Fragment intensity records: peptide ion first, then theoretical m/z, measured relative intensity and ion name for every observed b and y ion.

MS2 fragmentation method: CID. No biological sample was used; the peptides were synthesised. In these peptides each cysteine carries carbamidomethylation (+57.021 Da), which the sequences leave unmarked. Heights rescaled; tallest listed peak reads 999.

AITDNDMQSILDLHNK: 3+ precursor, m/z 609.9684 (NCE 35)
185.128   35 = b(2)
256.153   4 = y(4)(2+)
261.156   15 = y(2)
286.176   14 = b(3)
313.666   3 = y(5)(2+)
370.208   6 = y(6)(2+)
398.215   9 = y(3)
401.203   6 = b(4)
426.751   8 = y(7)(2+)
470.267   20 = y(8)(2+)
511.299   17 = y(4)
515.246   8 = b(5)
534.296   29 = y(9)(2+)
599.816   24 = y(10)(2+)
626.326   25 = y(5)
630.273   1 = b(6)
657.330   17 = y(11)(2+)
714.351   66 = y(12)(2+)
739.410   42 = y(6)
761.313   6 = b(7)
771.865   135 = y(13)(2+)
784.375   5 = b(14)(2+)
822.388   999 = y(14)(2+)
841.396   2 = b(15)(2+)
852.494   10 = y(7)
878.930   8 = y(15)(2+)
939.526   11 = y(8)
976.404   6 = b(9)
1067.584   1 = y(9)
1089.488   1 = b(10)
1198.625   3 = y(10)
1427.695   1 = y(12)

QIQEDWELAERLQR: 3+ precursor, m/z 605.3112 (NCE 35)
175.119   12 = y(1)
242.150   59 = b(2)
286.685   45 = y(4)(2+)
303.178   8 = y(2)
351.206   39 = y(5)(2+)
370.208   10 = b(3)
386.725   147 = y(6)(2+)
416.262   33 = y(3)
443.267   220 = y(7)(2+)
499.251   16 = b(4)
507.788   261 = y(8)(2+)
572.363   17 = y(4)
600.828   252 = y(9)(2+)
658.341   668 = y(10)(2+)
699.836   12 = b(11)(2+)
701.405   4 = y(5)
722.863   999 = y(11)(2+)
756.378   11 = b(12)(2+)
772.442   5 = y(6)
786.892   764 = y(12)(2+)
800.357   10 = b(6)
820.407   9 = b(13)(2+)
843.434   30 = y(13)(2+)
885.526   14 = y(7)
929.400   6 = b(7)
1014.569   1 = y(8)
1042.484   5 = b(8)
1242.564   1 = b(10)

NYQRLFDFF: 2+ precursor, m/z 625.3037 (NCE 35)
278.114   55 = b(2)
281.640   1 = b(4)(2+)
313.155   286 = y(2)
338.182   1 = b(5)(2+)
406.172   35 = b(3)
411.716   25 = b(6)(2+)
422.721   1 = y(6)(2+)
428.182   103 = y(3)
469.230   168 = b(7)(2+)
542.764   999 = b(8)(2+)
562.273   104 = b(4)
568.282   80 = y(8)(2+)
575.250   146 = y(4)
675.357   289 = b(5)
688.334   59 = y(5)
822.426   523 = b(6)
844.435   121 = y(6)
937.453   499 = b(7)
972.494   229 = y(7)
1084.521   199 = b(8)
1135.557   2 = y(8)

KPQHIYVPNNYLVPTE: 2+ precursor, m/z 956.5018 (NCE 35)
346.161   219 = y(3)
354.214   1 = b(3)
445.229   34 = y(4)
482.274   1 = b(8)(2+)
491.272   6 = b(4)
539.296   1 = b(9)(2+)
558.313   4 = y(5)
596.317   5 = b(10)(2+)
604.357   22 = b(5)
677.849   25 = b(11)(2+)
721.377   10 = y(6)
734.391   164 = b(12)(2+)
767.420   34 = b(6)
783.925   999 = b(13)(2+)
832.451   34 = b(14)(2+)
835.420   4 = y(7)
843.928   2 = y(14)(2+)
866.488   233 = b(7)
882.975   109 = b(15)(2+)
892.454   12 = y(15)(2+)
949.463   1 = y(8)
963.541   4 = b(8)
1046.515   130 = y(9)
1077.584   9 = b(9)
1145.584   17 = y(10)
1191.627   11 = b(10)
1308.647   24 = y(11)
1354.690   22 = b(11)
1421.731   5 = y(12)
1467.774   49 = b(12)
1558.790   4 = y(13)
1566.843   488 = b(13)
1686.849   3 = y(14)
1783.901   1 = y(15)

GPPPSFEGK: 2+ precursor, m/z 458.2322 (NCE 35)
147.113   3 = y(1)
155.081   175 = b(2)
204.134   27 = y(2)
252.134   81 = b(3)
284.142   1 = y(5)(2+)
332.669   1 = y(6)(2+)
333.177   6 = y(3)
349.187   7 = b(4)
381.195   423 = y(7)(2+)
429.721   17 = y(8)(2+)
436.219   5 = b(5)
480.245   6 = y(4)
567.277   9 = y(5)
583.287   5 = b(6)
664.330   269 = y(6)
712.330   32 = b(7)
761.383   999 = y(7)
769.352   4 = b(8)

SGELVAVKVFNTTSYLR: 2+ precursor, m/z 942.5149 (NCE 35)
274.103   27 = b(3)
288.203   11 = y(2)
387.187   108 = b(4)
442.266   22 = b(9)(2+)
451.266   37 = y(3)
486.256   93 = b(5)
501.256   3 = y(8)(2+)
538.298   67 = y(4)
557.293   271 = b(6)
614.838   43 = y(10)(2+)
623.346   5 = b(12)(2+)
639.346   113 = y(5)
656.361   205 = b(7)
664.372   43 = y(11)(2+)
699.891   52 = y(12)(2+)
717.385   3 = b(14)(2+)
740.394   120 = y(6)
749.425   104 = y(13)(2+)
784.456   37 = b(8)
805.967   169 = y(14)(2+)
854.437   255 = y(7)
855.459   154 = b(16)(2+)
870.488   26 = y(15)(2+)
883.525   307 = b(9)
1001.505   884 = y(8)
1030.593   74 = b(10)
1100.573   996 = y(9)
1144.636   31 = b(11)
1228.668   999 = y(10)
1245.684   13 = b(12)
1327.737   370 = y(11)
1346.731   14 = b(13)
1398.774   443 = y(12)
1433.763   9 = b(14)
1497.842   76 = y(13)
1596.827   6 = b(15)
1610.927   5 = y(14)
1709.911   20 = b(16)
1739.969   3 = y(15)